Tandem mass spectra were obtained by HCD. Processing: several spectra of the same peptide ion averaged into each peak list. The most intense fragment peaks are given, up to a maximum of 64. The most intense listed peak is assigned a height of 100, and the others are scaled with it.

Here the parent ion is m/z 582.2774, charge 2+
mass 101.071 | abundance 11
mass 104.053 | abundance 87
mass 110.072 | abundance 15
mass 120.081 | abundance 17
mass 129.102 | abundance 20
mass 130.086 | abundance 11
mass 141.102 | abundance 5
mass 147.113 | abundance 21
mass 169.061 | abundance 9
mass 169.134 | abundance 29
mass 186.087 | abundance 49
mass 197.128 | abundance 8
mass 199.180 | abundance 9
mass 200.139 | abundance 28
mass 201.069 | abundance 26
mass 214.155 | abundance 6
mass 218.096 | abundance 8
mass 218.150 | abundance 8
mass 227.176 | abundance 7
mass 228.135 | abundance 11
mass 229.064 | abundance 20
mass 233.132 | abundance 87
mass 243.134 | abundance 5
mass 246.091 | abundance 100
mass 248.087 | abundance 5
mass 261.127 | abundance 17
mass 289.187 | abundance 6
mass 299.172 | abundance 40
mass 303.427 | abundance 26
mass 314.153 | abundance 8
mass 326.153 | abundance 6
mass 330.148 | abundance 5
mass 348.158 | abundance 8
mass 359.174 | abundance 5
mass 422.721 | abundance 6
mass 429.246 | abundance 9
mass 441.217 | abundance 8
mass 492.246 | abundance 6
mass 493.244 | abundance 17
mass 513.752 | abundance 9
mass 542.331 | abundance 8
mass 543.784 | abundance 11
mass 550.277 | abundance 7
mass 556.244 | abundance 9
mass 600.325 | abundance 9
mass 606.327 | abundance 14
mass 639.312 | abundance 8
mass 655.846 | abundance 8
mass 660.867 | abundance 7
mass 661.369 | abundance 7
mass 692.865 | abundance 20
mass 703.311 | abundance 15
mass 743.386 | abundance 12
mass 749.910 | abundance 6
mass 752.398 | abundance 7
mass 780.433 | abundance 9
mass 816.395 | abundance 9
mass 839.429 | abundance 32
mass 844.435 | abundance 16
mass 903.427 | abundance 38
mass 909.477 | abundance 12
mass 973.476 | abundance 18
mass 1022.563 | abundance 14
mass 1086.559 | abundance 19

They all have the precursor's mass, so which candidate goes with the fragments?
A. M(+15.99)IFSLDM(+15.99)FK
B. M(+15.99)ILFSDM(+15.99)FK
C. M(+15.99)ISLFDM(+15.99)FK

C - M(+15.99)ISLFDM(+15.99)FK. Series b and y, matched ions: 5 for A, 5 for B and 8 for C.

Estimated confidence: 99%
What each peak is: imm. M at 104.053 | imm. F at 120.081 | y1-H2O at 129.102 | y1-NH3 at 130.086 | y1 at 147.113 | b2-CH4SO at 197.128 | a2 at 233.132 | b2 at 261.127 | b3-H2O at 330.148 | b3 at 348.158 | y3 at 441.217 | y4-CH4SO at 492.246 | precursor-CH4SO 2+ at 550.277 | y4 at 556.244 | y5-CH4SO at 639.312 | y5 at 703.311 | y6-CH4SO at 752.398 | y6 at 816.395 | y7-CH4SO at 839.429 | y7 at 903.427